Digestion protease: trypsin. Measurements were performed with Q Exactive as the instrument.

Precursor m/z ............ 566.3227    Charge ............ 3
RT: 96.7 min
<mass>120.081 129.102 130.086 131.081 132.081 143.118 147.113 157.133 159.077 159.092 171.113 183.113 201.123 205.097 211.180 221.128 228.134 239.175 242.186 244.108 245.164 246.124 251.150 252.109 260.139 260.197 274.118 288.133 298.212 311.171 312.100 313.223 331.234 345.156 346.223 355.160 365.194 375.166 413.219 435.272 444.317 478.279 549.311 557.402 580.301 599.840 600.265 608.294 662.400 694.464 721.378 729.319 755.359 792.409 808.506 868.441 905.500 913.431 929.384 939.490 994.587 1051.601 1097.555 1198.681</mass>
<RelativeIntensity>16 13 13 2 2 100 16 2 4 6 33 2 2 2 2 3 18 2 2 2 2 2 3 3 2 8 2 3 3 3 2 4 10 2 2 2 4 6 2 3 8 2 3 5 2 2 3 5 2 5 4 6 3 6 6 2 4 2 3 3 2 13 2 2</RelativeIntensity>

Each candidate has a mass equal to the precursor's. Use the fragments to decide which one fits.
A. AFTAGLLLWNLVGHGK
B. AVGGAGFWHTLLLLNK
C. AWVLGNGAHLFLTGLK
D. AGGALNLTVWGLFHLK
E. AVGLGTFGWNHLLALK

E, which is AVGLGTFGWNHLLALK. Number of matched b and y ions: 1 for A, 6 for B, 2 for C, 2 for D and 13 for E.

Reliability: very high
Fragment assignments:
ion	m/z
immonium F	120.081
y1-H2O	129.102
y1-NH3	130.086
int. GT-CO	131.081
a2	143.118
y1	147.113
int. GT	159.077
immonium W	159.092
b2	171.113
int. FG	205.097
b3	228.134
y2-H2O	242.186
int. GW	244.108
int. HL	251.150
int. NH	252.109
y2	260.197
int. LLA	298.212
y3-H2O	313.223
y3	331.234
int. NHL	365.194
int. HLLA	435.272
y4	444.317
int. NHLL	478.279
y5	557.402
y10++	599.840
y6	694.464
y7	808.506
y8	994.587
y9	1051.601
y10	1198.681